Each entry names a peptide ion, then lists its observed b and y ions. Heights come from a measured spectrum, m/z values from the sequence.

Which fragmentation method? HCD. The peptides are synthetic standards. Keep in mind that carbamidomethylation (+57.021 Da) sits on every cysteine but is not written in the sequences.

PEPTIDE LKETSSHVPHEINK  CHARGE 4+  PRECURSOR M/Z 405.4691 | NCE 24
131.08 0.2 y2^2+
147.11 13.5 y1
242.19 15.4 b2
252.14 1.0 y4^2+
261.16 15.5 y2
280.16 0.7 b5^2+
320.67 10.1 y5^2+
323.67 0.7 b6^2+
325.18 14.8 y8^3+
354.19 7.9 y9^3+
369.20 63.3 y6^2+
371.23 5.8 b3
372.86 26.7 b10^3+
374.24 16.1 y3
383.20 11.9 y10^3+
392.20 14.4 b7^2+
415.88 16.3 b11^3+
416.88 17.1 y11^3+
418.73 20.7 y7^2+
441.74 8.9 b8^2+
453.57 3.6 b12^3+
459.90 37.5 y12^3+
472.28 1.7 b4
487.26 18.2 y8^2+
490.26 5.6 b9^2+
491.59 15.5 b13^3+
502.60 100.0 y13^3+
530.78 13.3 y9^2+
558.79 13.4 b10^2+
559.31 7.7 b5
574.30 23.9 y10^2+
623.31 12.0 b11^2+
624.82 16.3 y11^2+
640.34 6.7 y5
646.34 1.3 b6
679.86 2.1 b12^2+
689.34 12.6 y12^2+
737.39 55.1 y6
783.40 2.7 b7
836.46 5.1 y7
882.47 2.3 b8
973.52 0.5 y8

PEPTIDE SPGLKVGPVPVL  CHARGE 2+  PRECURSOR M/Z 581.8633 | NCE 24
132.10 3.6 y1
185.09 3.6 b2
231.17 1.7 y2
242.11 2.0 b3
328.22 100.0 y3
355.20 4.2 b4
368.72 0.7 b8^2+
404.77 0.4 y8^2+
418.26 5.0 b9^2+
427.29 0.4 y4
466.78 46.3 b10^2+
483.29 2.2 b5
489.82 0.3 y10^2+
516.32 31.9 b11^2+
524.34 0.7 y5
538.35 3.0 y11^2+
582.36 24.2 b6
639.38 1.3 b7
680.43 1.0 y7
736.44 0.6 b8
808.53 2.6 y8
835.50 47.9 b9
921.61 0.3 y9
932.56 0.1 b10
978.63 2.1 y10
1031.62 1.8 b11
1075.69 0.1 y11

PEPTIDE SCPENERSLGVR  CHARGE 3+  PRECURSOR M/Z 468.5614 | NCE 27
175.12 0.9 y1
248.07 7.7 b2
331.21 0.2 y3
344.22 0.5 y6^2+
408.74 0.2 y7^2+
444.29 0.1 y4
465.76 2.3 y8^2+
530.28 2.1 y9^2+
531.32 0.2 y5
578.81 100.0 y10^2+
658.82 0.6 y11^2+
687.43 0.1 y6

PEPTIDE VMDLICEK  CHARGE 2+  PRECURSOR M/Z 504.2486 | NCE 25
147.11 1.0 y1
231.12 21.7 b2
276.16 1.8 y2
331.68 0.1 y5^2+
346.14 13.0 b3
389.19 0.2 y6^2+
436.19 13.5 y3
454.71 5.4 y7^2+
459.23 2.8 b4
549.27 14.8 y4
572.31 0.9 b5
662.35 13.2 y5
732.34 0.1 b6
777.38 100.0 y6
861.38 0.2 b7
908.42 26.0 y7

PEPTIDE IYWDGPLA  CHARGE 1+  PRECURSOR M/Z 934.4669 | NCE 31
203.14 8.1 y2
277.15 47.6 b2
300.19 100.0 y3
357.21 65.3 y4
472.24 18.8 y5
578.26 10.8 b4
635.28 22.4 b5
658.32 34.7 y6
732.34 24.8 b6
845.42 12.9 b7

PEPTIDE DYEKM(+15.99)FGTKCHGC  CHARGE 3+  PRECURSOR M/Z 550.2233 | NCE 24
179.05 46.0 y1
236.07 47.9 y2
279.10 23.8 b2
373.13 3.0 y3
381.65 5.4 y6^2+
408.14 7.4 b3
410.17 5.2 y7^2+
444.18 1.9 b7^2+
483.70 5.0 y8^2+
533.16 7.9 y4
536.24 2.7 b4
557.22 17.1 y9^2+
621.26 44.7 y10^2+
661.25 6.8 y5
683.27 7.7 b5
685.79 100.0 y11^2+
707.30 46.9 b11^2+
735.81 40.0 b12^2+
762.30 6.0 y6
767.32 3.1 y12^2+
819.32 3.9 y7

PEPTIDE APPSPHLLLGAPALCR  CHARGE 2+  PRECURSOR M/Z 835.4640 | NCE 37
169.10 49.3 b2
175.12 37.0 y1
266.15 8.4 b3
353.18 12.0 b4
616.32 33.8 y5
659.38 7.3 y12^2+
687.36 12.3 y6
744.38 81.4 y7
799.95 68.7 y15^2+
857.47 63.4 y8
970.55 100.0 y9
1083.63 66.3 y10
1220.69 27.9 y11
1317.75 65.4 y12
1404.78 41.7 y13
1501.83 86.0 y14